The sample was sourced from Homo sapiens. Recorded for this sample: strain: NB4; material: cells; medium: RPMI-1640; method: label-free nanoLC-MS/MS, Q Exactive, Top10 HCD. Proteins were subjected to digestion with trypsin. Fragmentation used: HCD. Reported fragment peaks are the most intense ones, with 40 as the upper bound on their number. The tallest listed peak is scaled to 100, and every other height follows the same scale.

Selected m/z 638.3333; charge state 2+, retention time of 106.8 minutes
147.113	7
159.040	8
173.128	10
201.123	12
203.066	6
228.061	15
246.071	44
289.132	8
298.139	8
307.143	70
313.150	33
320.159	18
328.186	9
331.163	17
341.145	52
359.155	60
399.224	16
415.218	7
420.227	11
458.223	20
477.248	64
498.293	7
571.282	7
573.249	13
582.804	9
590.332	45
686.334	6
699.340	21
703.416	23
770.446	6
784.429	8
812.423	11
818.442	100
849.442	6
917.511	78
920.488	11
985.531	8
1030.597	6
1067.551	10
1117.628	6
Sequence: [Carbamyl]-DSLVDIIGIC[Carbamidomethyl]K 99%
Modified residues: carbamylation on the N-terminus and carbamidomethylation on C10
Elemental formula: C54H94N14O19S
Calculated mass: 1274.6540 Da
Precursor mass error: -1.6 ppm
Backbone bonds with an ion: 10 of 10
Protein: Replication protein A 70 kDa DNA-binding subunit (RPA1, P27694)
Protein positions: 314-324
Assignments:
147.113  y1
159.040  b1
173.128  int SL-CO
201.123  int SL
228.061  b2-H2O
246.071  b2
289.132  y2-H2O
307.143  y2
328.186  int LVD
331.163  a3
341.145  b3-H2O
359.155  b3
399.224  int DIIG
415.218  int SLVD
420.227  y3
458.223  b4
477.248  y4
573.249  b5
590.332  y5
686.334  b6
703.416  y6
818.442  y7
917.511  y8
1030.597  y9
1117.628  y10